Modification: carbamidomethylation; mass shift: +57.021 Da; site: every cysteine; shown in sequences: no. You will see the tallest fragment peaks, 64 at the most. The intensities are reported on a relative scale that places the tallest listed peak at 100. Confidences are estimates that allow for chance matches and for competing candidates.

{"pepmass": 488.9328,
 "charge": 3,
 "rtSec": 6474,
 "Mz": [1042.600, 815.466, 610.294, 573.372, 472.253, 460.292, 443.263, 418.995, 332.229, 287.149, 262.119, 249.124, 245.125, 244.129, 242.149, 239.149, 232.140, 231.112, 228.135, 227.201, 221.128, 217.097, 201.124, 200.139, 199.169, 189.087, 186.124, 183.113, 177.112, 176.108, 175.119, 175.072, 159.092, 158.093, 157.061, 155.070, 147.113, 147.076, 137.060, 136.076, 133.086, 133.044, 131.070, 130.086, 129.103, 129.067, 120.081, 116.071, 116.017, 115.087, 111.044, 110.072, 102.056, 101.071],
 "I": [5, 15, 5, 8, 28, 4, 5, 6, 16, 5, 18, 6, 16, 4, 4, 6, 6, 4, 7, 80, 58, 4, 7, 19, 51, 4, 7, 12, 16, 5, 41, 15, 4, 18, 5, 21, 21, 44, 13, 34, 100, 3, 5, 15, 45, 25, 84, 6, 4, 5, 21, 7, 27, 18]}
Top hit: SSTFNLNQLQGKK
Estimated probability: 99%
Chemical formula: C63H105N19O21
Calculated mass: 1463.7732 Da
Precursor mass error: +2.3 ppm
Intensity explained: 30%
Precursor neutral mass: 1463.777 Da
Residues the ladder does not order: T3-F4, N5-L6, N7-Q8, G11-K12
Fragment ions:
mz,ion
120.08,Imm-F
129.10,y1-H2O+
147.08,a2+
147.11,y1+
101.07,Imm-Q
332.23,y3+
815.47,y7+
130.09,y1-NH3+
175.07,b2+
573.37,y5+
443.26,y4-NH3+
157.06,b2-H2O+
1042.60,y9+
460.29,y4+

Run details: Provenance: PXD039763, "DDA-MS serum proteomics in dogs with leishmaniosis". Taxon: Canis lupus familiaris. The sample: material: serum; extract: SCX elution 100 mM NH4HCO3. Peptides were produced with trypsin as the protease. Run on Q Exactive.